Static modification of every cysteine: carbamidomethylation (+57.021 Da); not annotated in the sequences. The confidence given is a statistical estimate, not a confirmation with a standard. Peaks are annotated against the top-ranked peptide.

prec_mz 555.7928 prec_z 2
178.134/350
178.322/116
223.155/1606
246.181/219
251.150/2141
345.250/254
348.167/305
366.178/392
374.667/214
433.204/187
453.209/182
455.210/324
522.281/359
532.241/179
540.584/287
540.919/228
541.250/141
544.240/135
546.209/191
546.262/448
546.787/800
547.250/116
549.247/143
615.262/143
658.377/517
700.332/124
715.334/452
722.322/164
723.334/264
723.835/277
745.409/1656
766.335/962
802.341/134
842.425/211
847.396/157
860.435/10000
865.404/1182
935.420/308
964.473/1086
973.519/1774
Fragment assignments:
  860.435 y8
  251.150 b2
  973.519 y9
  745.409 y7
  223.155 a2
  865.404 b8
  964.473 b9
  766.335 b7
  546.787 prec-H2O^2
  658.377 y6
  366.178 b3
  348.167 b3-H2O
  345.250 y3
  246.181 y2
  374.667 b7-H2O^2
  842.425 y8-H2O
  433.204 b8^2
  453.209 b4
  847.396 b8-H2O
Sequence: HIDSPSEVVK (almost certain)
Formula: C48H79N13O17
Error: -0.6 ppm
Backbone bonds with an ion: 7 of 9
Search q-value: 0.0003
Protein: Small ribosomal subunit protein bS1 (rpsA, Q99U14)
Protein positions: 53-62
Species: Staphylococcus aureus
Specificity: one end was not made by the enzyme
Residues the ladder does not order: P5-E7

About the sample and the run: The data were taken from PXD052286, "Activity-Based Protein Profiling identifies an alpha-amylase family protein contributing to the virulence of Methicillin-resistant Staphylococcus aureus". Taxonomy: Staphylococcus aureus. Sample details: strain: USA300 JE2; material: cells; medium: tryptic soy agar with 100 mM MgCl2; time: 24 h growth; extract: streptavidin enrichment of probe-labelled proteins. The proteins were cleaved with trypsin. Spectra were recorded on LTQ Orbitrap using CID fragmentation.